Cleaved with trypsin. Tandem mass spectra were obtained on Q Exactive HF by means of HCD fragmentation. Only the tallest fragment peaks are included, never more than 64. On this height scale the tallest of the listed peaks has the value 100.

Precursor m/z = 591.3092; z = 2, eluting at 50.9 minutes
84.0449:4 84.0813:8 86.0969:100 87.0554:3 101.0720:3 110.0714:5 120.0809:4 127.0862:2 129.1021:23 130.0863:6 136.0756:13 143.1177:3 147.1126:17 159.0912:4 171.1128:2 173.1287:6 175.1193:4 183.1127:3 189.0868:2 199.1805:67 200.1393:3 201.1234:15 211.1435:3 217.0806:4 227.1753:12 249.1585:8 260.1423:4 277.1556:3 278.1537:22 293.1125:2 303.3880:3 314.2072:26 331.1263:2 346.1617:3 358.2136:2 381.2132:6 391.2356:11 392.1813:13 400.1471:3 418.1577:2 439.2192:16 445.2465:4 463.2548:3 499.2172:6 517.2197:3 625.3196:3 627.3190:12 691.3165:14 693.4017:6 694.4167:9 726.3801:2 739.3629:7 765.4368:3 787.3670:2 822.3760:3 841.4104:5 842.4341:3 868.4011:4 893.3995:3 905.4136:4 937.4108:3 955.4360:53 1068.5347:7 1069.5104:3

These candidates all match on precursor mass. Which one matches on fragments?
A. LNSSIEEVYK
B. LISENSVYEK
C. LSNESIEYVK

The answer is B, LISENSVYEK.

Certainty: 0.99
Matched peaks: immonium E-H2O 84.0449; immonium K-NH3 84.0813; immonium L/I 86.0969; immonium N 87.0554; y_1-H2O 129.1021; y_1-NH3 130.0863; immonium Y 136.0756; y_1 147.1126; int IS-CO 173.1287; int IS-H2O 183.1127; int SE-CO 189.0868; a_2 199.1805; int IS 201.1234; int SE 217.0806; b_2 227.1753; int YE 293.1125; b_3 314.2072; int SEN 331.1263; int VYE 392.1813; int SENS 418.1577; y_3 439.2192; y_5 625.3196; y_6 739.3629; y_7 868.4011; y_8 955.4360